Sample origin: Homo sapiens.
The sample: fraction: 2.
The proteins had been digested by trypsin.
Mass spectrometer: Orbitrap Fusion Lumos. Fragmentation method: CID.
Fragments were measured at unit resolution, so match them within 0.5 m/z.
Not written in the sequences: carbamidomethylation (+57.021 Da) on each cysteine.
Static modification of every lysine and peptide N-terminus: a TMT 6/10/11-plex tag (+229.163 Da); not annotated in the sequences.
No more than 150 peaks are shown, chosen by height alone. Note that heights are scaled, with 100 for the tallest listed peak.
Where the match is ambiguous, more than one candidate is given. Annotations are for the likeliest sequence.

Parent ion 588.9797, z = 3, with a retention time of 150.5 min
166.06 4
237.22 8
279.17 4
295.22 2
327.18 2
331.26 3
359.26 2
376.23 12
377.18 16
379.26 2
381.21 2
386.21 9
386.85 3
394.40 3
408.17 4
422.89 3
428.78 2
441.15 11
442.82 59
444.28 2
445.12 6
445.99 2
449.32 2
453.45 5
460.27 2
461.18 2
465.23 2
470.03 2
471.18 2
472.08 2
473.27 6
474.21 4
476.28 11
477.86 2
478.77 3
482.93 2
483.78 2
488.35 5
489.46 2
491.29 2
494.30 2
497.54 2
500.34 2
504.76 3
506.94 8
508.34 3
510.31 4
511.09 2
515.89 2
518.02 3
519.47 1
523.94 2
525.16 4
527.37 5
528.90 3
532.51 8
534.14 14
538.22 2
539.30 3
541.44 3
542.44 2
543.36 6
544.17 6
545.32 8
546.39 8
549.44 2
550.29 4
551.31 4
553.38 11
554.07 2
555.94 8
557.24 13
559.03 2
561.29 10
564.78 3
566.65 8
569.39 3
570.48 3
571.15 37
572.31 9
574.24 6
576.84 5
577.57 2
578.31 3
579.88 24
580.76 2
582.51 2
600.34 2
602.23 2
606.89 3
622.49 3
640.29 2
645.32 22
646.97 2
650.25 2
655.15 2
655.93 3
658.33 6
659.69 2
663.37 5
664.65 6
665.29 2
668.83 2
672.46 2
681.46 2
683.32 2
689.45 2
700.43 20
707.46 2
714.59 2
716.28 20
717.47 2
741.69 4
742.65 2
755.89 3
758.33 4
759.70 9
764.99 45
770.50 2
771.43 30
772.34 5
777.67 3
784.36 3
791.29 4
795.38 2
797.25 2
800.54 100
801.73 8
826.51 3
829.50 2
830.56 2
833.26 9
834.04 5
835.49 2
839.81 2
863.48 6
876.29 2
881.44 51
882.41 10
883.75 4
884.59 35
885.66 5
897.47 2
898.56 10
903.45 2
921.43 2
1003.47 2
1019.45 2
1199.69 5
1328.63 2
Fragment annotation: 166.06 = y1 +F, 237.22 = y2 +A, 784.36 = y7, 881.44 = y8 +P, 331.26 = b1 +T, 557.24 = b3 +PE, 658.33 = b4 +T, 771.43 = b5 +L, 386.21 = b5 2+, 884.59 = b6 +L, 442.82 = b6 2+, 1199.69 = b9 +PFA, 700.43 = b11 2+ +EA, 764.99 = b12 2+ +E, 800.54 = b13 2+ +A, 772.34 = b5 isotope, 882.41 = y8 isotope, 885.66 = b6 isotope
Leading candidate: TPETLLPFAEAEAF
Conf.: good
PTMs: only the fixed ones
Formula: C80[13C]4H126N15[15N]O25
Calculated monoisotopic mass: 1763.9185 Da
Precursor error: -0.7 ppm
Share of listed intensity explained: 41%
Protein: MAP7 domain-containing protein 1 (MAP7D1, Q3KQU3)
Taxon: Homo sapiens
Measured neutral mass: 1763.917 Da
Order not shown by the fragments: P2-E3, F8-A9, E10-A11